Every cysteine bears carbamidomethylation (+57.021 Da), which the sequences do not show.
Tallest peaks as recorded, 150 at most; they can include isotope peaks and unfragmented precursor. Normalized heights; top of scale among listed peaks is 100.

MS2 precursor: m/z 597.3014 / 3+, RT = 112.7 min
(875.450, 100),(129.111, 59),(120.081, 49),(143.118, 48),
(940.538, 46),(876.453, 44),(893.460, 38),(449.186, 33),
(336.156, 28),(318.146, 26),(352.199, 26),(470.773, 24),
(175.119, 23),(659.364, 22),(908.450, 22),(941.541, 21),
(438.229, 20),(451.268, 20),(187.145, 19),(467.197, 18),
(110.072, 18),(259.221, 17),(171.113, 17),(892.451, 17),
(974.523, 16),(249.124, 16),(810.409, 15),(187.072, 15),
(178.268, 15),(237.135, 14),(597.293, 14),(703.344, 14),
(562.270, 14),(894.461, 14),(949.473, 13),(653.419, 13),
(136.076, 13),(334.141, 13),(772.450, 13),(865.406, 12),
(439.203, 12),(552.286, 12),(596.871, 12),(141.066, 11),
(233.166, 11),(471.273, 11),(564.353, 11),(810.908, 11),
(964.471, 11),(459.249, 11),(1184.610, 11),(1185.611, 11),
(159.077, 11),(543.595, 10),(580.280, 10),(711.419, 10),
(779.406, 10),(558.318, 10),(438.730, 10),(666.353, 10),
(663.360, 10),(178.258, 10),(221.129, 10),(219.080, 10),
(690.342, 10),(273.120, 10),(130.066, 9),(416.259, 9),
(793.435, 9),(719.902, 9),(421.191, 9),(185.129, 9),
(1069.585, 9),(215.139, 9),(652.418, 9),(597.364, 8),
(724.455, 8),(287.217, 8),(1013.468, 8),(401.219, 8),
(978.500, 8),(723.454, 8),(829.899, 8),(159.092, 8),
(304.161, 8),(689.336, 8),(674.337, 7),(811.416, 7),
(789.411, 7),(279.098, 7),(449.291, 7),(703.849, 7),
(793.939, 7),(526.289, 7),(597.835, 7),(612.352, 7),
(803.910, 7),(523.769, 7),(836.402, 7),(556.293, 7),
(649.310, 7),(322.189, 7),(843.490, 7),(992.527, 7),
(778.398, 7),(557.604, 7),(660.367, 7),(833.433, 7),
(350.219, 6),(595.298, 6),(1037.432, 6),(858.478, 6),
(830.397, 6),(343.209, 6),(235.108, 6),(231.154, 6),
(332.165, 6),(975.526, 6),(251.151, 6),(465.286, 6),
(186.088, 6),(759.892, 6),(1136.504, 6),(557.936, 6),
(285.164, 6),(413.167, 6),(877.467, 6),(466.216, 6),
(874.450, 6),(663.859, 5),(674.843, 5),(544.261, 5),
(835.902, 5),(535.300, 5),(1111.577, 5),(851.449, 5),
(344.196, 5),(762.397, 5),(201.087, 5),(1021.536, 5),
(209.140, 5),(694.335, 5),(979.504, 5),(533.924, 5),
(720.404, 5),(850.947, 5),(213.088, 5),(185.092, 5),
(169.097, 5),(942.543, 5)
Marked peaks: y1 +R at 175.12; y2 +F at 322.19; y3 +H at 459.25; y4 +V at 558.32; y5 +T at 659.36; y6 +L at 772.45; y7 +A at 843.49; y8 +P at 940.54; y8^2+ at 470.77; y9 +E at 1069.59; y9^2+ at 535.30; y10 +D at 1184.61; y11^2+ +Y at 674.34; b2 +GL at 171.11; y9-H2O^2+ at 526.29; a2 at 143.12; int. SGQ at 273.12; int. DEPA at 413.17; int. LTVH at 451.27; Imm-H at 110.07; Imm-F at 120.08; Imm-Y at 136.08; y8^2+ iso1 at 471.27; y5 iso1 at 660.37; y11^2+ iso1 at 674.84; y8 iso1 at 941.54; y8 iso2 at 942.54; y10 iso1 at 1185.61
Top candidate: GLSGQYDEPALTVHFR (99%)
Calculated monoisotopic mass: 1788.8795 Da
Intensity explained: 24%
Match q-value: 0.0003
Taxon: Rhizobium etli
Stretches of unproven order: G1-L2, S3-Q5

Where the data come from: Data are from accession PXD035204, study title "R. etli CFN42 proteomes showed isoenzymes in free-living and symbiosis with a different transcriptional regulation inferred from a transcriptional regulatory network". The specimen is from Rhizobium etli CFN 42. Conditions of this sample: strain: CFN42; material: free-living cells; setting: free-living culture; time: 6 h growth; medium: minimal medium with ammonium chloride and succinate. For digestion, trypsin was used. Setup: LTQ, HCD.